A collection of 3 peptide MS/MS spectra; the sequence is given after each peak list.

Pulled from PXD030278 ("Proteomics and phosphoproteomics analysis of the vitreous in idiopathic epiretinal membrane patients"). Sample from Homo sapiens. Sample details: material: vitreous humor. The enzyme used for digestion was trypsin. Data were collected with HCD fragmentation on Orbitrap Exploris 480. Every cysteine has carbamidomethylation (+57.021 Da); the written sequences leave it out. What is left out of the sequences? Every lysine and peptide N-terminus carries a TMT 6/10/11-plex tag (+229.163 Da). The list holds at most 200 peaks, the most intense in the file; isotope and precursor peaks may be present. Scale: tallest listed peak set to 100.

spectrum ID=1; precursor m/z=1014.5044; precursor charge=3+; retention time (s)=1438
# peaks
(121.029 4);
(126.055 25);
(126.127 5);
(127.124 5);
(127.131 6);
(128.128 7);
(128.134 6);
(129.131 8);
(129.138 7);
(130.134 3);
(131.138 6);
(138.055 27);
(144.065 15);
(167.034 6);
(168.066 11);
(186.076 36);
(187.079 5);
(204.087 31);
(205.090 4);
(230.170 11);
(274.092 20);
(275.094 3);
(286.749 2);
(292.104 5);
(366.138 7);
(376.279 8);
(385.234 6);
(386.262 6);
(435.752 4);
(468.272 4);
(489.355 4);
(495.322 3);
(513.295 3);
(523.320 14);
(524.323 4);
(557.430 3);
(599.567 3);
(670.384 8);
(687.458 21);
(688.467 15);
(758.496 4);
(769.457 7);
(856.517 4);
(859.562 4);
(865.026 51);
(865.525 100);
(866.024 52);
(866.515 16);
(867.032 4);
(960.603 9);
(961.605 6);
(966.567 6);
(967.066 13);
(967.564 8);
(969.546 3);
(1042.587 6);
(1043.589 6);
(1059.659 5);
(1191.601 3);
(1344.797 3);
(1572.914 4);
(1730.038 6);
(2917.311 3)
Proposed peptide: GVHFVTTAPTLK with O-linked sugar of composition HexNAc2Hex2NeuAc2 (+1312.455 Da) (unlocalised) (confidence 0.90)
Fragment assignments:
865.525 → Y0^2 iso1
866.024 → Y0^2 iso2
865.026 → Y0^2
186.076 → HexNAc-H2O oxonium
204.087 → HexNAc oxonium
138.055 → HexNAc fragment oxonium
687.458 → y4
274.092 → NeuAc-H2O oxonium
688.467 → y4 iso1
144.065 → HexNAc fragment oxonium
523.320 → b3
967.066 → Y1^2 iso1
168.066 → HexNAc-2H2O oxonium
230.170 → cleaved tag
960.603 → y7
376.279 → y1
129.131 → reporter ion
967.564 → Y1^2 iso2
670.384 → b4
769.457 → b5
128.128 → reporter ion
129.138 → reporter ion
366.138 → HexHexNAc oxonium
128.134 → reporter ion
1043.589 → b8 iso1
1042.587 → b8
386.262 → b2
966.567 → Y1^2
127.131 → reporter ion
385.234 → b5^2
131.138 → reporter ion
961.605 → y7 iso1
127.124 → reporter ion
1059.659 → y8
126.127 → reporter ion
292.104 → NeuAc oxonium
187.079 → HexNAc-H2O oxonium iso1
758.496 → y5
524.323 → b3 iso1
205.090 → HexNAc oxonium iso1
859.562 → y6
489.355 → y2
435.752 → b6^2
130.134 → reporter ion
275.094 → NeuAc-H2O oxonium iso1
495.322 → a3

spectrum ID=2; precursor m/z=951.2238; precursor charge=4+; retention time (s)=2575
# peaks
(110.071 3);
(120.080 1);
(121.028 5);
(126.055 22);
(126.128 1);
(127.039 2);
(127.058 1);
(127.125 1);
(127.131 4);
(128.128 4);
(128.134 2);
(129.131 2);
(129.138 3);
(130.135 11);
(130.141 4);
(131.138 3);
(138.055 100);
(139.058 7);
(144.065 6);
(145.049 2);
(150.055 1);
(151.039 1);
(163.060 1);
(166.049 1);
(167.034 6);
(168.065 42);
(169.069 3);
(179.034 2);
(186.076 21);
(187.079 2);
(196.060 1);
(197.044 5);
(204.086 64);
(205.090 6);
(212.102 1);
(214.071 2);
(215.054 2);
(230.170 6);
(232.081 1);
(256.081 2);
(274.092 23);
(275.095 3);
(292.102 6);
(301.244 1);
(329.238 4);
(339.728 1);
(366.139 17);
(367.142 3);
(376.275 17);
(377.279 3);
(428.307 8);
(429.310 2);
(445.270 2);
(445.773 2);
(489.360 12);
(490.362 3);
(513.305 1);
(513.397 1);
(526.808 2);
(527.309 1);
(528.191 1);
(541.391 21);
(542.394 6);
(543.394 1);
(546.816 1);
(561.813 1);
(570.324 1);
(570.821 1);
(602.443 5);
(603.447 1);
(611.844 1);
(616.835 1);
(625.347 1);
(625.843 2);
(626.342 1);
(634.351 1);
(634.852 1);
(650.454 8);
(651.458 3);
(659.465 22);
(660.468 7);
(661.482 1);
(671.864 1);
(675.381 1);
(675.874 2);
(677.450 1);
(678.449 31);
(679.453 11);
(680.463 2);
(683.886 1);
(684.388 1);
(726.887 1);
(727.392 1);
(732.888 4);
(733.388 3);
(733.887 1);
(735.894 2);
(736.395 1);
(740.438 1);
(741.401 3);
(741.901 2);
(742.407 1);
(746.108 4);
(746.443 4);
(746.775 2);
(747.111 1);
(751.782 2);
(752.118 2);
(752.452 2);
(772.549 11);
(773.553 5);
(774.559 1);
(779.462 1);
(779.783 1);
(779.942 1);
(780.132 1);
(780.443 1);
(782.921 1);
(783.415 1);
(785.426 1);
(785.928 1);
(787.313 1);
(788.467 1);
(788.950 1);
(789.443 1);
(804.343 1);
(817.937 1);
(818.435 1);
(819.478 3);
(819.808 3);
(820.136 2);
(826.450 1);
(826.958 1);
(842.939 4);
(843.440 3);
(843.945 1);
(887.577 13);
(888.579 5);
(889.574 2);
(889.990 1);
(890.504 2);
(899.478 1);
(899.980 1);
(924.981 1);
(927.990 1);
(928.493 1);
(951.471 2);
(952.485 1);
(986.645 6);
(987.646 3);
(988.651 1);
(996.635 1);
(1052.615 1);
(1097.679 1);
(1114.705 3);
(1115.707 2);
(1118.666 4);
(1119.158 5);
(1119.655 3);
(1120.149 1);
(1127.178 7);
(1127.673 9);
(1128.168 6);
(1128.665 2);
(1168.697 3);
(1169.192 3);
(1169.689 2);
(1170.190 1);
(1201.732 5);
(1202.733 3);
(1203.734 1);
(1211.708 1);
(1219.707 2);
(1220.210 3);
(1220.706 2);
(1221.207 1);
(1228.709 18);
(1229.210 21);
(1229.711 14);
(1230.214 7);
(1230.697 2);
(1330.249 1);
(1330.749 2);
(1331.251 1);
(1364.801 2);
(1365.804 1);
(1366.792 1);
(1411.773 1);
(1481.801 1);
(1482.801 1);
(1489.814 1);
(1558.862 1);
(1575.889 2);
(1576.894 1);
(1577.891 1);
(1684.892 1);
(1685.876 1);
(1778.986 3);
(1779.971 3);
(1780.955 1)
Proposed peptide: VVLHPN[Glycan:HexNAc3Hex4NeuAc1]YSQVDIGLIK (confidence 0.90)
Elemental formula: C158[13C]8H271N27[15N]2O70
Intensity explained: 81%
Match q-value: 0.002
Protein: Haptoglobin (HP, P00738)
Fragment assignments:
138.055 → HexNAc fragment oxonium
204.086 → HexNAc oxonium
168.065 → HexNAc-2H2O oxonium
678.449 → b4
274.092 → NeuAc-H2O oxonium
659.465 → y4
1229.210 → Y1^2 iso1
186.076 → HexNAc-H2O oxonium
541.391 → b3
1228.709 → Y1^2
366.139 → HexHexNAc oxonium
376.275 → y1
1229.711 → Y1^2 iso2
887.577 → y6
489.360 → y2
130.135 → reporter ion
772.549 → y5
679.453 → b4 iso1
1127.673 → Y0^2 iso1
650.454 → a4
428.307 → b2
660.468 → y4 iso1
139.058 → HexNAc fragment oxonium iso1
1127.178 → Y0^2
1230.214 → Y1^2 iso3
292.102 → NeuAc oxonium
144.065 → HexNAc fragment oxonium
986.645 → y7
542.394 → b3 iso1
205.090 → HexNAc oxonium iso1
230.170 → cleaved tag
1128.168 → Y0^2 iso2
888.579 → y6 iso1
602.443 → y3
1201.732 → y9
773.553 → y5 iso1
128.128 → reporter ion
130.141 → reporter ion
329.238 → b1
127.131 → reporter ion
732.888 → b11-NH3^2
819.808 → Y1^3 iso1
169.069 → HexNAc-2H2O oxonium iso1
110.071 → imm. H
741.401 → b11^2
131.138 → reporter ion
819.478 → Y1^3
987.646 → y7 iso1
1202.733 → y9 iso1
651.458 → a4 iso1
129.138 → reporter ion
490.362 → y2 iso1
275.095 → NeuAc-H2O oxonium iso1
367.142 → HexHexNAc oxonium iso1
377.279 → y1 iso1
733.388 → b11-NH3^2 iso1
1114.705 → y8
741.901 → b11^2 iso1
1128.665 → Y0^2 iso3
752.118 → Y0^3 iso1
625.843 → b9-NH3^2
751.782 → Y0^3
1364.801 → y10
1575.889 → y12
526.808 → b7^2
1330.749 → Y2^2 iso1
820.136 → Y1^3 iso2
129.131 → reporter ion
128.134 → reporter ion
187.079 → HexNAc-H2O oxonium iso1
752.452 → Y0^3 iso2
1115.707 → y8 iso1
429.310 → b2 iso1
634.351 → b9^2
817.937 → b13-NH3^2
1576.894 → y12 iso1
527.309 → b7^2 iso1
1365.804 → y10 iso1
634.852 → b9^2 iso1
301.244 → a1
626.342 → b9-NH3^2 iso1
561.813 → b8-NH3^2
339.728 → b4^2
126.128 → reporter ion
127.125 → reporter ion
603.447 → y3 iso1
528.191 → Hex2HexNAc oxonium
570.324 → b8^2
683.886 → b10^2
1330.249 → Y2^2
1331.251 → Y2^2 iso2
625.347 → b9-H2O^2
826.450 → b13^2
543.394 → b3 iso2
212.102 → int PN
513.397 → a3
1481.801 → b11
733.887 → b11-NH3^2 iso2
826.958 → b13^2 iso1
684.388 → b10^2 iso1
742.407 → b11^2 iso2
774.559 → y5 iso2
1203.734 → y9 iso2
818.435 → b13-NH3^2 iso1
1482.801 → b11 iso1
570.821 → b8^2 iso1
988.651 → y7 iso2
1577.891 → y12 iso2

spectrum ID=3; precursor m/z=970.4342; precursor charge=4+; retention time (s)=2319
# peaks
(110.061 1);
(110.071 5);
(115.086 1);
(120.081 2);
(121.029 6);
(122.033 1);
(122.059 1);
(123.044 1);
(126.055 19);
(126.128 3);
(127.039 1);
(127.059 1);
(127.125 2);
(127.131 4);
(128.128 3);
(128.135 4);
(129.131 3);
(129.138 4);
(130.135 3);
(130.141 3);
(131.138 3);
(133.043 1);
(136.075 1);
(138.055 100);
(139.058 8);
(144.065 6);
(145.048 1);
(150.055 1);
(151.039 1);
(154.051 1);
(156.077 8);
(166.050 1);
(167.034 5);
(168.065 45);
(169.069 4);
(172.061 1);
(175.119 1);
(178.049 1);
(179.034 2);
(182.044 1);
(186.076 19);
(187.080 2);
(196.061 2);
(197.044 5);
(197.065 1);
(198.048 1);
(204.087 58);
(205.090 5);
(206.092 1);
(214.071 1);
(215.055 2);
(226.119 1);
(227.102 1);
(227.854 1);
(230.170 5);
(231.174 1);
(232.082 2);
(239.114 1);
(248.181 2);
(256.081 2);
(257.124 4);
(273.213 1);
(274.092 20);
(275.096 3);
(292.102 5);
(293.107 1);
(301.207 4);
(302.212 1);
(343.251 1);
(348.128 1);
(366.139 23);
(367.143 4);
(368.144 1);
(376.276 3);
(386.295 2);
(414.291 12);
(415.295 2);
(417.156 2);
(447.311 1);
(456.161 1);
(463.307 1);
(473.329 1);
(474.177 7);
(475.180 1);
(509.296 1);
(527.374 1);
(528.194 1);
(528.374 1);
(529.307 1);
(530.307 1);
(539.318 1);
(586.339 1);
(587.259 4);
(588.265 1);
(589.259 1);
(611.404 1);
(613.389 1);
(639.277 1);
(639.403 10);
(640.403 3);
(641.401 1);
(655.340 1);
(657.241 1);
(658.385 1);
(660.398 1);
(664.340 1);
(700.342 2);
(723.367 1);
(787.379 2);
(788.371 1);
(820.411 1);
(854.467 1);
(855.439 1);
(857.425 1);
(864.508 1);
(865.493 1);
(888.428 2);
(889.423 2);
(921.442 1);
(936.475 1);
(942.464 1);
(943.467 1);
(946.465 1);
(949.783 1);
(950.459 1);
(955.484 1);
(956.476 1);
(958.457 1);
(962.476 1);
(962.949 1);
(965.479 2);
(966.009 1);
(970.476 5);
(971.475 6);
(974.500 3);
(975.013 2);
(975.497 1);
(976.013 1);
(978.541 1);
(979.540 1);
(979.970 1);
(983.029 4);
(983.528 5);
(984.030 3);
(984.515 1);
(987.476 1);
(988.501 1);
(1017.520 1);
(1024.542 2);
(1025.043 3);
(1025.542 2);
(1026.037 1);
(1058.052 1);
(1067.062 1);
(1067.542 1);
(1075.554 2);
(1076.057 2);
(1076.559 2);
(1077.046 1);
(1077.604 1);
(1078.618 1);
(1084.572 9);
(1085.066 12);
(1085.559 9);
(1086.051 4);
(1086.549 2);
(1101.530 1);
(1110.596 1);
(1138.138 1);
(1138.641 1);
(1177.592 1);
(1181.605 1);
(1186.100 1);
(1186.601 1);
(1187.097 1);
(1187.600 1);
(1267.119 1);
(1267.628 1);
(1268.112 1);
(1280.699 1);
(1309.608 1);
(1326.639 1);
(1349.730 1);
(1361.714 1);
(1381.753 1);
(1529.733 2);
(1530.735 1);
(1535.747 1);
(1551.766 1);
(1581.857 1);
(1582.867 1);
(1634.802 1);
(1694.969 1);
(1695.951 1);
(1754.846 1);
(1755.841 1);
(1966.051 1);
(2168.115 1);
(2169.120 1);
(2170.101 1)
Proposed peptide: ALPQPQN[Glycan:HexNAc4Hex5NeuAc1]VTSLLGCTH (confidence 0.90)
Elemental formula: C155[13C]4H261N28[15N]O79S
Intensity explained: 73%
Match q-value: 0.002
Protein: Hemopexin (HPX, P02790)
Fragment assignments:
138.055 → HexNAc fragment oxonium
204.087 → HexNAc oxonium
168.065 → HexNAc-2H2O oxonium
366.139 → HexHexNAc oxonium
274.092 → NeuAc-H2O oxonium
186.076 → HexNAc-H2O oxonium
414.291 → b2
1085.066 → Y1^2 iso1
639.403 → b4
1084.572 → Y1^2
1085.559 → Y1^2 iso2
139.058 → HexNAc fragment oxonium iso1
156.077 → y1
474.177 → y4
144.065 → HexNAc fragment oxonium
110.071 → imm. H
983.528 → Y0^2 iso1
230.170 → cleaved tag
292.102 → NeuAc oxonium
205.090 → HexNAc oxonium iso1
301.207 → b1
983.029 → Y0^2
587.259 → y5
128.135 → reporter ion
129.138 → reporter ion
169.069 → HexNAc-2H2O oxonium iso1
257.124 → y2
127.131 → reporter ion
367.143 → HexHexNAc oxonium iso1
131.138 → reporter ion
275.096 → NeuAc-H2O oxonium iso1
130.141 → reporter ion
130.135 → reporter ion
126.128 → reporter ion
128.128 → reporter ion
984.030 → Y0^2 iso2
640.403 → b4 iso1
129.131 → reporter ion
888.428 → y8
787.379 → y7
127.125 → reporter ion
415.295 → b2 iso1
187.080 → HexNAc-H2O oxonium iso1
417.156 → y3
700.342 → y6
386.295 → a2
475.180 → y4 iso1
611.404 → a4
239.114 → y2-H2O
588.265 → y5 iso1
1186.601 → Y2^2 iso1
864.508 → b6
1186.100 → Y2^2
1551.766 → y14
1187.097 → Y2^2 iso2
987.476 → y9
1187.600 → Y2^2 iso3
133.043 → imm. C(cam)
368.144 → HexHexNAc oxonium iso2
664.340 → int PQPQNV
206.092 → HexNAc oxonium iso2
226.119 → int PQ
231.174 → cleaved tag iso1
293.107 → NeuAc oxonium iso1
302.212 → b1 iso1
641.401 → b4 iso2